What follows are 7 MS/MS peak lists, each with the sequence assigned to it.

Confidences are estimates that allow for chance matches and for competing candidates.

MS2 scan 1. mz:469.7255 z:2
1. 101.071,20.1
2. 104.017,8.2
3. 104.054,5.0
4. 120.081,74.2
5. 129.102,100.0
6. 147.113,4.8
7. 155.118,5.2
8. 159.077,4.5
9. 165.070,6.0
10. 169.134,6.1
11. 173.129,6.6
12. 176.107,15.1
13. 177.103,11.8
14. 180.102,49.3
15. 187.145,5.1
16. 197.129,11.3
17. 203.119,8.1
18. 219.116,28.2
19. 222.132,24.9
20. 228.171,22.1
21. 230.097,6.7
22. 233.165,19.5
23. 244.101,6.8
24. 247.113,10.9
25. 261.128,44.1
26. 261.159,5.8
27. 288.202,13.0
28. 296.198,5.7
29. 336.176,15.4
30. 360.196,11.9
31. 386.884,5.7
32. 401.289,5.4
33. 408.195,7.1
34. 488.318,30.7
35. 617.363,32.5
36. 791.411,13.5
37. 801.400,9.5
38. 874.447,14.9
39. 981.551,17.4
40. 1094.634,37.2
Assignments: 104.054 M immonium | 288.202 y2 | 401.289 y3 | 488.318 y4 | 617.363 y5 | 791.411 y6
Ranking: {"M[+15.9949]C[+71.0371]ESLLR": "fairly confident, 90%"}
Neutral mass: 937.436 Da

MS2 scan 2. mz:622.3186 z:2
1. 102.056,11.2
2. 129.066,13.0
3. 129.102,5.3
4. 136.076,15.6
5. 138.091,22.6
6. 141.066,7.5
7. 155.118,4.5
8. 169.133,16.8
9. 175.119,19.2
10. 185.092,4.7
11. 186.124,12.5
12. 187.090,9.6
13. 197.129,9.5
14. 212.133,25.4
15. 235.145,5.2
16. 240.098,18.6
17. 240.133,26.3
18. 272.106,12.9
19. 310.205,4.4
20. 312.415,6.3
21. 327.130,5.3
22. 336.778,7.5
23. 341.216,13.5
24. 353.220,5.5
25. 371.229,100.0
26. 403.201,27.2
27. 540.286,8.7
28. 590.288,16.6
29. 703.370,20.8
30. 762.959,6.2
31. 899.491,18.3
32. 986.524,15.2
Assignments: 102.056 a1 | 175.119 y1 | 240.098 b2-H2O | 327.130 b3-H2O | 590.288 y6 | 703.370 y7 | 899.491 y9 | 986.524 y10
Ranking: {"EQSPVIAAASDR": "fairly confident, 90%"}
Modified residues: none; Cleavages seen: 5 of 11; Neutral mass: 1242.623 Da; Order taken from the database: E1-Q2, P4-V5, A7-D11

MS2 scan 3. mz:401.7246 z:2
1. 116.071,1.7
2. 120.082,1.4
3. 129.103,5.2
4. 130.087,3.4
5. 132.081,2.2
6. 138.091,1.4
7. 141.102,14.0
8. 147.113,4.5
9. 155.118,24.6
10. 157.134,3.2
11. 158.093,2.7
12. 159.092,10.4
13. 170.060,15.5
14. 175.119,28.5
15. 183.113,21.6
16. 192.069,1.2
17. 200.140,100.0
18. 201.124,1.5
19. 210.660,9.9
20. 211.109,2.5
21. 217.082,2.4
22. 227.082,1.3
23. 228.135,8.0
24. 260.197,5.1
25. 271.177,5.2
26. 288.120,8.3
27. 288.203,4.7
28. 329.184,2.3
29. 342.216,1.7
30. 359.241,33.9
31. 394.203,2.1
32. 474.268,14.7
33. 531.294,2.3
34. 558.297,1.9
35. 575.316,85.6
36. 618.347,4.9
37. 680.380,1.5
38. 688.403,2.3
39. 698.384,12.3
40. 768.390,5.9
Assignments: 158.093 y1-NH3 | 175.119 y1 | 200.140 a2 | 211.109 b2-NH3 | 217.082 int TD | 228.135 b2 | 271.177 y2-NH3 | 288.120 int TDA | 288.203 y2 | 329.184 b3 | 342.216 y3-NH3 | 359.241 y3 | 474.268 y4 | 575.316 y5 | 688.403 y6
Ranking: {"NITDAIR": "confident, 99%"}
Modified residues: none; Cleavages seen: 6 of 6; Neutral mass: 801.435 Da; Order taken from the database: none

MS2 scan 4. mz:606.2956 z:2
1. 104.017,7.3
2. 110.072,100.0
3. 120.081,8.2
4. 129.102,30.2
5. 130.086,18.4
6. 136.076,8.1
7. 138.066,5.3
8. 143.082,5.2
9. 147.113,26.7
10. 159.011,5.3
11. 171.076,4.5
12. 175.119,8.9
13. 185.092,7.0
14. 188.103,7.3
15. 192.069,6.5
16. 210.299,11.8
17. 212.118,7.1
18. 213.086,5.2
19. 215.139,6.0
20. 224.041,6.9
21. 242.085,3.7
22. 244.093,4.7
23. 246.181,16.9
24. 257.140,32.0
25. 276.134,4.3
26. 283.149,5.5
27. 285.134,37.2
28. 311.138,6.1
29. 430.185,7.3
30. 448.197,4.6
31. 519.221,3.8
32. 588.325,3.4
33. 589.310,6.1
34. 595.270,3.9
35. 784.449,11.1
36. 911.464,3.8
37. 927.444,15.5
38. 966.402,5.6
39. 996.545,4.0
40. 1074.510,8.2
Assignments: 110.072 H immonium | 120.081 F immonium | 129.102 y1-H2O | 130.086 y1-NH3 | 136.076 Y immonium | 147.113 y1 | 244.093 int QD | 246.181 y2 | 257.140 a2 | 276.134 int FQ | 285.134 b2 | 311.138 int FY | 430.185 b3-H2O | 448.197 b3 | 519.221 int FQQD | 595.270 b4 | 927.444 y7 | 966.402 b7 | 1074.510 y8
Ranking: {"HFYFQQDVK": "confident, 99%"}
Modified residues: none; Cleavages seen: 6 of 8; Neutral mass: 1210.577 Da; Order taken from the database: Q5-D7

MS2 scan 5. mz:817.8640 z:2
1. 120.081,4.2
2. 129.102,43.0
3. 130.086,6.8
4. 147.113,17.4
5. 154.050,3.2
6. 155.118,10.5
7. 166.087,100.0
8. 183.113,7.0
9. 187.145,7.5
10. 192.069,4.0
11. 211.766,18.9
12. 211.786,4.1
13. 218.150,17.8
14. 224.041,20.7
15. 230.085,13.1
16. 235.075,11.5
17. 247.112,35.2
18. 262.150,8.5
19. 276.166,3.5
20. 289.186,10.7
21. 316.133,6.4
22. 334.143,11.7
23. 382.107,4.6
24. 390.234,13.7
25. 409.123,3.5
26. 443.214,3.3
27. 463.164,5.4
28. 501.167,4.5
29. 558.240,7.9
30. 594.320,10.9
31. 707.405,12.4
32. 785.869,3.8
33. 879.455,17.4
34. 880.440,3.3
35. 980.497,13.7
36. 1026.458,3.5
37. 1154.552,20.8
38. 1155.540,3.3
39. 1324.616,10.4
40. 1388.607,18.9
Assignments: 120.081 F immonium | 129.102 y1-H2O | 130.086 y1-NH3 | 147.113 y1 | 183.113 b2-CH4SO | 218.150 y2 | 235.075 int M[+15.9949]S | 247.112 b2 | 289.186 y3 | 316.133 b3-H2O | 334.143 b3 | 382.107 int M[+15.9949]SM[+15.9949] | 390.234 y4 | 409.123 int SM[+15.9949]C[+71.0371] | 463.164 b4-H2O | 594.320 y6 | 707.405 y7 | 785.869 prec-CH4SO++ | 879.455 y9 | 980.497 y10 | 1154.552 y11 | 1324.616 y13-CH4SO | 1388.607 y13
Ranking: {"VM[+15.9949]SM[+15.9949]C[+71.0371]TGDLGFTAAK": "fairly confident, 90%"}
Neutral mass: 1633.713 Da

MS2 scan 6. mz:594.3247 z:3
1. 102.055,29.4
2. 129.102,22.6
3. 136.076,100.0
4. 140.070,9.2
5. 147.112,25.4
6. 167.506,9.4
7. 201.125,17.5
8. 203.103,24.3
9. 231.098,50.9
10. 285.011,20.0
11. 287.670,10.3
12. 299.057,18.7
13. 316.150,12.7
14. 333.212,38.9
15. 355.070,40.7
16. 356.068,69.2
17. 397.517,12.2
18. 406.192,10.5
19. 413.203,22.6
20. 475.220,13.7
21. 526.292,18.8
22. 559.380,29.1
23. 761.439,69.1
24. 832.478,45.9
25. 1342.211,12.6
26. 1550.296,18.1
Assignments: 102.055 E immonium | 129.102 y1-H2O | 136.076 Y immonium | 147.112 y1 | 201.125 int LS | 203.103 a2 | 231.098 b2 | 316.150 int SDI | 333.212 y3 | 413.203 b4-H2O | 526.292 b5-H2O | 559.380 y5 | 761.439 y7 | 832.478 y8
Ranking: {"TELSIYELASDILSVK": "fairly confident, 90%"}
Modified residues: none; Cleavages seen: 6 of 15; Neutral mass: 1779.952 Da; Order taken from the database: T1-E2, L3-L8, S10-D11, S14-V15

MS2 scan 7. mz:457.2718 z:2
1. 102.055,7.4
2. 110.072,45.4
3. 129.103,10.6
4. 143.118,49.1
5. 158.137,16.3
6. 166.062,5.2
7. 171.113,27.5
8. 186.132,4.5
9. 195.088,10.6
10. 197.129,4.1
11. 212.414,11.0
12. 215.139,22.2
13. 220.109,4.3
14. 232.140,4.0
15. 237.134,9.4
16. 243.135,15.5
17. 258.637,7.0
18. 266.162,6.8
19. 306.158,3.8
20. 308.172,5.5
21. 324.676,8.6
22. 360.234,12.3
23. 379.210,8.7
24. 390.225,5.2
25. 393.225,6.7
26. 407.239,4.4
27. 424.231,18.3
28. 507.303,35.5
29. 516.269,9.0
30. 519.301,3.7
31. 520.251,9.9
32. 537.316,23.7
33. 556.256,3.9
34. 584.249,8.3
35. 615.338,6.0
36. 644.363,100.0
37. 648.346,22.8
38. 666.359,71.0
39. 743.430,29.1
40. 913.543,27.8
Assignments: 110.072 H immonium | 129.103 y1-H2O | 143.118 a2 | 171.113 b2 | 237.134 int VH | 360.234 y3 | 407.239 b4 | 507.303 y4 | 644.363 y5 | 743.430 y6
Ranking: {"GIVHFGRK": "fairly confident, 95%"}
Modified residues: none; Cleavages seen: 4 of 7; Neutral mass: 912.529 Da; Order taken from the database: G1-I2, G6-K8

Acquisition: Sample: Bacillus subtilis subsp. subtilis str. 168. The digestion used trypsin. The measurements were made on Q Exactive.